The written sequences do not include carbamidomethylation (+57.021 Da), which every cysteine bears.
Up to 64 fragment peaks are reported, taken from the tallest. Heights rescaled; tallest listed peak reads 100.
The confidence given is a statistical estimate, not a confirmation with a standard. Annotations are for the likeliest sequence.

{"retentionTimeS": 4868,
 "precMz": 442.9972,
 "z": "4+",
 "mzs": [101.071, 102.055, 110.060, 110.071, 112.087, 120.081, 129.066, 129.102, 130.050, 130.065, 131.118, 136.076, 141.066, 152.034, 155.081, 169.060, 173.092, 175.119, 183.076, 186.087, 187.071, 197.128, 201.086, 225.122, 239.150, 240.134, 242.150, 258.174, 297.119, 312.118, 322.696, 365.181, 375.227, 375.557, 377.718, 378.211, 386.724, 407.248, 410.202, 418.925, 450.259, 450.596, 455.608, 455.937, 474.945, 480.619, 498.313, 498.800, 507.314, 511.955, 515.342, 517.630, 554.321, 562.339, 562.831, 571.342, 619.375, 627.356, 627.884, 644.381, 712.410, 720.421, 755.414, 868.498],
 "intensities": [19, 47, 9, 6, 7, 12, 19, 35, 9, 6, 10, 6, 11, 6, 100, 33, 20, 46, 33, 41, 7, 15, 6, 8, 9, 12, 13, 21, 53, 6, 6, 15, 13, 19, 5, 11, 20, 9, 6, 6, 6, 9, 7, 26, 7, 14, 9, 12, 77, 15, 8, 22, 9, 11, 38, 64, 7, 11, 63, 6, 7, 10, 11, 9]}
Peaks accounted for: 101.071 Q immonium; 102.055 a1; 112.087 R-NH3 immonium; 169.060 internal EG-H2O; 173.092 a2; 175.119 y1; 183.076 b2-H2O; 186.087 internal GQ; 187.071 internal EG; 201.086 b2; 242.150 internal QL; 258.174 y4²⁺; 312.118 b3-H2O; 322.696 y5²⁺; 377.718 y6-H2O²⁺; 378.211 y6-NH3²⁺; 386.724 y6²⁺; 418.925 y10³⁺; 480.619 y12³⁺; 498.313 y4-NH3; 498.800 y8-NH3²⁺; 507.314 y8²⁺; 515.342 y4; 562.339 y9-H2O²⁺; 562.831 y9-NH3²⁺; 571.342 y9²⁺; 619.375 y10-NH3²⁺; 627.356 y5-NH3; 627.884 y10²⁺; 644.381 y5; 720.421 y12²⁺; 755.414 y6-NH3; 868.498 y7-NH3
Top hit: EAEGQLQKLQEALRR
How sure: secure
Runners-up: n/a
Mods: none; Elemental formula: C74H129N25O25; Theoretical neutral mass: 1767.9591 Da; Explained intensity: 58%; Source protein: Plectin (PLEC, Q15149); Residues: 870-884; Taxon: Homo sapiens

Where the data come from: Sample species: Homo sapiens. Enzymatic digestion was performed using trypsin. Fragmentation was done with HCD.